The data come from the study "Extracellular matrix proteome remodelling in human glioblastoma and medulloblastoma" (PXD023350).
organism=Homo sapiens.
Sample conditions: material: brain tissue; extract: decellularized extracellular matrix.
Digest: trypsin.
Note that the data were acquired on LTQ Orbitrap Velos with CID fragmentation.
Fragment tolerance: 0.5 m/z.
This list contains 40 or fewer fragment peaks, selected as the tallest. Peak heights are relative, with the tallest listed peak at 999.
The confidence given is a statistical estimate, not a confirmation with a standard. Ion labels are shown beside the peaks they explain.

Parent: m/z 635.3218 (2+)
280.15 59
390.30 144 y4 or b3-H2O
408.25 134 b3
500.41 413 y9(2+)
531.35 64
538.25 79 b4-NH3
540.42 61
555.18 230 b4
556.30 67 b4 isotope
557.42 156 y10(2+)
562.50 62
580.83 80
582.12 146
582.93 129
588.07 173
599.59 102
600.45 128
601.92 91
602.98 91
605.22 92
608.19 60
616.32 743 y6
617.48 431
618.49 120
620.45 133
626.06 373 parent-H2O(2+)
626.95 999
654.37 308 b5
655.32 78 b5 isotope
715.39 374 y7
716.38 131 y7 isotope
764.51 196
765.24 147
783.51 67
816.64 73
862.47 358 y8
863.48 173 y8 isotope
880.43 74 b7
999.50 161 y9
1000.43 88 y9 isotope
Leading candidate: [+57.0215]-VNHFVPEAGSR (85%)
Modified residues: carbamidomethylation on the N-terminus
Molecular formula: C55H84N18O17
Monoisotopic mass: 1268.6262 Da
Error: +2.3 ppm
Bonds covered: 6 of 10
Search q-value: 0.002
Neutral mass: 1268.629 Da
Residues the ladder does not order: P6-E7, A8-R11